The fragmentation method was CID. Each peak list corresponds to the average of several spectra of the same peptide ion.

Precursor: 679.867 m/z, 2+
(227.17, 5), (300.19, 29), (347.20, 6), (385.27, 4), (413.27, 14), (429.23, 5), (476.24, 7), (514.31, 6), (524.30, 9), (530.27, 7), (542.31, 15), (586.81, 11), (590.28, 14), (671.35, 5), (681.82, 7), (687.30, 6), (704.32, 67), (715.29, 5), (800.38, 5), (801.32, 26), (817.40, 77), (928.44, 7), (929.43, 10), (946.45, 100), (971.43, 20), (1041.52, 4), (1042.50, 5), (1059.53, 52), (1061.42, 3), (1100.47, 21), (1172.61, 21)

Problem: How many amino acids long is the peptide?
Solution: Peptide length = 12 residues.

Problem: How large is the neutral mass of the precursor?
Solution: Using (m/z − 1.00728) × 2, the mass is 1357.719 Da.

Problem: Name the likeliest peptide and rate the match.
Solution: SVLLEINNEATR (prob. 0.99)

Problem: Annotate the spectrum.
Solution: 347.20 -> y3 +ATR, 476.24 -> y4 +E, 590.28 -> y5 +N, 704.32 -> y6 +N, 817.40 -> y7 +I, 946.45 -> y8 +E, 1059.53 -> y9 +L, 530.27 -> y9^2, 1172.61 -> y10 +L, 586.81 -> y10^2, 300.19 -> b3 +SVL, 413.27 -> b4 +L, 542.31 -> b5 +E, 687.30 -> y6-17, 800.38 -> y7-17, 928.44 -> y8-18, 1041.52 -> y9-18, 1042.50 -> y9-17, 524.30 -> b5-18, 385.27 -> a4, 514.31 -> a5, 671.35 -> p-17^2, 227.17 -> LL internal